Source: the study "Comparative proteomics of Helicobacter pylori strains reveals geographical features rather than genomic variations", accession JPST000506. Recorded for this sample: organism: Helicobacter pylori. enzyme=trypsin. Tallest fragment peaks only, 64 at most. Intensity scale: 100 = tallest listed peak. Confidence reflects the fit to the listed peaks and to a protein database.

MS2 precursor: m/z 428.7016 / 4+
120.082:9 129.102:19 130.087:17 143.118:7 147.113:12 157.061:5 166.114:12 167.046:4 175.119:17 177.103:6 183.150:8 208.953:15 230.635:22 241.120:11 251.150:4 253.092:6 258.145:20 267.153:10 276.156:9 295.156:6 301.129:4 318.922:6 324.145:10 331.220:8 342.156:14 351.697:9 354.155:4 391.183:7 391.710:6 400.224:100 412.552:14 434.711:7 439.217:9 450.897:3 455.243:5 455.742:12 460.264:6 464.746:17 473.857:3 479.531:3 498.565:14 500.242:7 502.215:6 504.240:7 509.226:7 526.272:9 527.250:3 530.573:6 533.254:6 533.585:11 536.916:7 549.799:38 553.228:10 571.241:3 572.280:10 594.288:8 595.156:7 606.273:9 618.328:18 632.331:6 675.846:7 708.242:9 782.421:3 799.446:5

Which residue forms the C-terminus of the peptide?
That is arginine (R).

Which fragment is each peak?
166.114 -> y2(2+) | 175.119 -> y1 | 230.635 -> y3(2+) | 253.092 -> int(DH) | 267.153 -> y6(3+) | 295.156 -> y4(2+) | 331.220 -> y2 | 351.697 -> y5(2+) | 391.710 -> y6-NH3(2+) | 400.224 -> y6(2+) | 412.552 -> y10(3+) | 450.897 -> y11(3+) | 455.742 -> y7-H2O(2+) | 460.264 -> y3 | 464.746 -> y7(2+) | 504.240 -> y12(3+) | 533.254 -> y13(3+) | 533.585 -> y13(3+) iso1 | 549.799 -> y9(2+) | 572.280 -> y4-NH3 | 618.328 -> y10(2+) | 675.846 -> y11(2+) | 782.421 -> y6-NH3 | 799.446 -> y6

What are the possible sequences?
NSC(cam)DHGIEPLEERR - confident

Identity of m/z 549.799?
What appears at m/z 549.799 is y9(2+), namely the last 9 residues (GIEPLEERR), charge 2+.

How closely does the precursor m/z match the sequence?
Theory gives m/z 428.7009; the error is then +1.7 ppm.

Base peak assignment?
The signal at m/z 400.224 corresponds to y6(2+), namely the last 6 residues (PLEERR), charge 2+.

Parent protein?
Sensor histidine kinase CheAY (cheAY, O25153, Helicobacter pylori), residues 385 to 398.